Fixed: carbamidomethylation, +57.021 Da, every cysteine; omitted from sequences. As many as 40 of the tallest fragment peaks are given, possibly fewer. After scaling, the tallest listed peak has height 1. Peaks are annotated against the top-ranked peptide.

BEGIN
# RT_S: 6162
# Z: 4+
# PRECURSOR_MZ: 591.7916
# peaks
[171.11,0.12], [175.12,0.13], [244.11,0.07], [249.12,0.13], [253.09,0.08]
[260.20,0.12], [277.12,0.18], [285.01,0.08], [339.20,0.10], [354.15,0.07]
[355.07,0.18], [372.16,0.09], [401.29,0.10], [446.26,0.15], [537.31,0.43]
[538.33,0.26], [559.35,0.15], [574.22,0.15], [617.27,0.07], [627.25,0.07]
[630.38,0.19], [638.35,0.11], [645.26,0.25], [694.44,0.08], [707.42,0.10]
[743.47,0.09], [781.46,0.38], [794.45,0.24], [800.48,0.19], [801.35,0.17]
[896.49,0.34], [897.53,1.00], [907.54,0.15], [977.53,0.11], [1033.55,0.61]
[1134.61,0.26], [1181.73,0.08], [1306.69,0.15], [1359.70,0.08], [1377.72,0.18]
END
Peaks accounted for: {"1033.55": "y9", "781.46": "y7", "896.49": "y8", "1134.61": "y10", "645.26": "b6", "1377.72": "y13", "801.35": "b8", "1306.69": "y12", "574.22": "b5", "175.12": "y1", "171.11": "int. AV", "401.29": "y3", "339.20": "y6-NH3(2+)", "372.16": "b3", "694.44": "y6", "253.09": "int. HD", "1359.70": "y13-H2O", "354.15": "b3-H2O", "617.27": "a6", "244.11": "int. GW", "627.25": "b6-H2O"}
Peptide: SFHSDAVGWATATHDSGVHLLR (confident)
Elemental formula: C104H154N32O32
Explained intensity: 47%
Bonds covered: 13 of 21
Neutral mass: 2363.137 Da

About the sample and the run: The biological source of the sample is Schistosoma mansoni. Sample details: material: male posterior third (back end); time: adult, 45 days after mouse infection; sex: male. Proteolysis: trypsin.